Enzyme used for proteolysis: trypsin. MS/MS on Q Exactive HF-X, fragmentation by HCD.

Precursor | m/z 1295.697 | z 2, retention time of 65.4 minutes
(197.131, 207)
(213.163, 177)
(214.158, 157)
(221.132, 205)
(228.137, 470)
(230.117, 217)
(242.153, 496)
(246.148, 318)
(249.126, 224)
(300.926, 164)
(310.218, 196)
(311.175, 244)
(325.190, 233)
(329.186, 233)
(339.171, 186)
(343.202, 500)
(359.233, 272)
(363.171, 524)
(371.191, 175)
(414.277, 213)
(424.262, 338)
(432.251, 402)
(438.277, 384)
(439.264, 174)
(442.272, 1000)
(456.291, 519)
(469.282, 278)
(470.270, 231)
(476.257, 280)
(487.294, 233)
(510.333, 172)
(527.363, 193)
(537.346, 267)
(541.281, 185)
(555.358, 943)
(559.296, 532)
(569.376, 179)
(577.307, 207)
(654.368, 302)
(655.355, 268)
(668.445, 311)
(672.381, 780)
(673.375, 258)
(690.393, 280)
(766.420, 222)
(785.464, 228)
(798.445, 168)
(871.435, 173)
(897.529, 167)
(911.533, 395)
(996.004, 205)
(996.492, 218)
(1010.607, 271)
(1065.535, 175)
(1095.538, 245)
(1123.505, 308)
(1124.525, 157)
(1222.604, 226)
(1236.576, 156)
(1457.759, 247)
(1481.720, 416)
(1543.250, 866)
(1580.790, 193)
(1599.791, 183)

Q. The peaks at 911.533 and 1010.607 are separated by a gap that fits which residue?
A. The spacing of 99.074 matches valine (V), whose residue mass is 99.068.

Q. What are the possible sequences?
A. LVSAAILNEVVGSDHC(+57.02)PVELQINL, probability 0.99

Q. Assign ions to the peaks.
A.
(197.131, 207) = ?
(213.163, 177) = b2
(214.158, 157) = ?
(221.132, 205) = ?
(228.137, 470) = y2-H2O
(230.117, 217) = SAA internal
(242.153, 496) = ?
(246.148, 318) = y2
(249.126, 224) = ?
(300.926, 164) = ?
(310.218, 196) = ?
(311.175, 244) = ?
(325.190, 233) = ?
(329.186, 233) = VSAA internal
(339.171, 186) = ?
(343.202, 500) = SAAI internal
(359.233, 272) = y3
(363.171, 524) = ?
(371.191, 175) = ?
(414.277, 213) = a5
(424.262, 338) = b5-H2O
(432.251, 402) = ?
(438.277, 384) = ?
(439.264, 174) = PVEL internal
(442.272, 1000) = b5
(456.291, 519) = ?
(469.282, 278) = y4-H2O
(470.270, 231) = y4-NH3
(476.257, 280) = ?
(487.294, 233) = y4
(510.333, 172) = ?
(527.363, 193) = a6
(537.346, 267) = b6-H2O
(541.281, 185) = ?
(555.358, 943) = b6
(559.296, 532) = ?
(569.376, 179) = ?
(577.307, 207) = ?
(654.368, 302) = ?
(655.355, 268) = ?
(668.445, 311) = b7
(672.381, 780) = ?
(673.375, 258) = ?
(690.393, 280) = ?
(766.420, 222) = ?
(785.464, 228) = ?
(798.445, 168) = ?
(871.435, 173) = ?
(897.529, 167) = ?
(911.533, 395) = b9
(996.004, 205) = b19²⁺
(996.492, 218) = ?
(1010.607, 271) = b10
(1065.535, 175) = ?
(1095.538, 245) = ?
(1123.505, 308) = ?
(1124.525, 157) = ?
(1222.604, 226) = ?
(1236.576, 156) = ?
(1457.759, 247) = ?
(1481.720, 416) = y13
(1543.250, 866) = ?
(1580.790, 193) = y14
(1599.791, 183) = ?

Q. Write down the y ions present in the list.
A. y2, y3, y4, y13 and y14.

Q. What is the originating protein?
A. Exodeoxyribonuclease III (RAK27_11395, A0AAW9K0J6, Carnobacterium maltaromaticum), residues 228 to 251.

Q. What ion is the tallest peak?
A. The peak at m/z 442.272 is b5: the first 5 residues (LVSAA), charge 1+.

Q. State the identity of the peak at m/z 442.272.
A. That's b5 at m/z 442.272, in other words the first 5 residues (LVSAA), charge 1+.